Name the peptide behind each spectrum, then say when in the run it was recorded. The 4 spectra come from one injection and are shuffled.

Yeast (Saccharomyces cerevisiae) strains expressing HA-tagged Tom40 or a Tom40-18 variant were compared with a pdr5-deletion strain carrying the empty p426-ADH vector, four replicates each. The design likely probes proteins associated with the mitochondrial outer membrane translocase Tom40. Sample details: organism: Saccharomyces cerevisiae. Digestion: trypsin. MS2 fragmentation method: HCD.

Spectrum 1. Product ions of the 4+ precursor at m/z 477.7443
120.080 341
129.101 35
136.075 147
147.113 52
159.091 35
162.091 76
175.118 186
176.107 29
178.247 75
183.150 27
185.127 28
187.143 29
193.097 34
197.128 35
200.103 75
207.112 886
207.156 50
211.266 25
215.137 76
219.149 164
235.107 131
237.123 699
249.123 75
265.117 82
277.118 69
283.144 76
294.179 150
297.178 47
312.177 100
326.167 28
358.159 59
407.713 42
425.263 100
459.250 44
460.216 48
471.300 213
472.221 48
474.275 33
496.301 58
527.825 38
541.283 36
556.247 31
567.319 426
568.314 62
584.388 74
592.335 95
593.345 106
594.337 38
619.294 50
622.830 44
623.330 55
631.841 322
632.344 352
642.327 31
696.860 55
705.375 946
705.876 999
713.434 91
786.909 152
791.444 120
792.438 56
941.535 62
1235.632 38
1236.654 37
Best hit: SFTYFEWRPTPAIHR
ID confidence: almost certain, 99%
Next best: none
Peak assignments: 120.080 F immonium | 136.075 Y immonium | 159.091 W immonium | 175.118 y1 | 185.127 int. AI | 207.112 a2 | 235.107 b2 | 237.123 int. TY-CO | 249.123 int. FT | 265.117 int. TY | 277.118 int. FE | 297.178 y5 2+ | 312.177 y2 | 425.263 y3 | 474.275 y8 2+ | 496.301 y4 | 541.283 int. WRPT | 567.319 y9 2+ | 593.345 y5 | 619.294 int. FEWR | 622.830 y10-H2O 2+ | 623.330 y10-NH3 2+ | 631.841 y10 2+ | 632.344 y10 2+ isotope | 696.860 y11-NH3 2+ | 705.375 y11 2+ | 705.876 y11 2+ isotope | 786.909 y12 2+ | 791.444 y7
RT: 87.0 min

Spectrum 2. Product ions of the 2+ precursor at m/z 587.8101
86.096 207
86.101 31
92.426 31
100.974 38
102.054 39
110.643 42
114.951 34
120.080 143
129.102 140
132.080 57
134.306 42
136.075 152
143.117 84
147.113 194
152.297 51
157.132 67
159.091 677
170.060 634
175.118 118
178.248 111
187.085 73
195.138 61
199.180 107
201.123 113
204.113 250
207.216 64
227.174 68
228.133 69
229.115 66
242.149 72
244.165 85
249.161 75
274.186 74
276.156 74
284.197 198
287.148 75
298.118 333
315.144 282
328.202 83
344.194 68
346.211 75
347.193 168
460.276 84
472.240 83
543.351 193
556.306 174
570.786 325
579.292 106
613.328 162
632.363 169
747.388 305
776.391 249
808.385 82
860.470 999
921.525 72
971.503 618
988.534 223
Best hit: WQLDATLAEK
ID confidence: almost certain, 99%
Next best: none
Peak assignments: 86.096 L/I immonium | 102.054 E immonium | 129.102 y1-H2O | 147.113 y1 | 159.091 W immonium | 242.149 int. QL | 276.156 y2 | 287.148 a2 | 298.118 b2-NH3 | 315.144 b2 | 347.193 y3 | 460.276 y4 | 579.292 prec-NH3 2+ | 632.363 y6 | 747.388 y7 | 860.470 y8 | 971.503 y9-NH3 | 988.534 y9
RT: 84.9 min

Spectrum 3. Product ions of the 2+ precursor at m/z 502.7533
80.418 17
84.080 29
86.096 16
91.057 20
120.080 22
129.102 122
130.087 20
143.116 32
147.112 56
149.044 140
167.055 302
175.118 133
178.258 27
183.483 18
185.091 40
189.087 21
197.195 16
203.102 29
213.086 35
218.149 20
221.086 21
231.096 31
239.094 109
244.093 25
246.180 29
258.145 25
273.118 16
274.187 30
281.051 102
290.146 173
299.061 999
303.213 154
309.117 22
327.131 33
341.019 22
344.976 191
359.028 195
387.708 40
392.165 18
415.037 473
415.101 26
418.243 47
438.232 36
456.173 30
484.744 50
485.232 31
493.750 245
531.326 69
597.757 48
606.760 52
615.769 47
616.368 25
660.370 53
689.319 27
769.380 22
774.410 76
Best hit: ETNELDKR
ID confidence: almost certain, 99%
Next best: none
Peak assignments: 84.080 K-NH3 immonium | 86.096 L/I immonium | 175.118 y1 | 203.102 a2 | 213.086 b2-H2O | 231.096 b2 | 303.213 y2 | 327.131 b3-H2O | 387.708 y6 2+ | 418.243 y3 | 438.232 y7 2+ | 456.173 b4-H2O | 493.750 prec-H2O 2+ | 531.326 y4 | 660.370 y5 | 774.410 y6
RT: 38.3 min

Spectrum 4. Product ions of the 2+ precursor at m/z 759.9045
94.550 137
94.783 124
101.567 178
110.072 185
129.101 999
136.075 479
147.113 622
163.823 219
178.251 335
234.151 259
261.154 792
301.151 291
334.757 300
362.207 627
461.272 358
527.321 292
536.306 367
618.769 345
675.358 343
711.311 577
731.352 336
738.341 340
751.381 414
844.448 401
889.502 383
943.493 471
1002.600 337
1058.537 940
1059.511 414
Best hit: KGDESITIVDVTNK
ID confidence: almost certain, 99%
Next best: none
Peak assignments: 129.101 y1-H2O | 147.113 y1 | 261.154 y2 | 301.151 b3 | 362.207 y3 | 461.272 y4 | 536.306 y10-H2O 2+ | 675.358 y6 | 731.352 b7 | 751.381 prec-NH3 2+ | 844.448 b8 | 889.502 y8 | 943.493 b9 | 1002.600 y9 | 1058.537 b10
RT: 70.8 min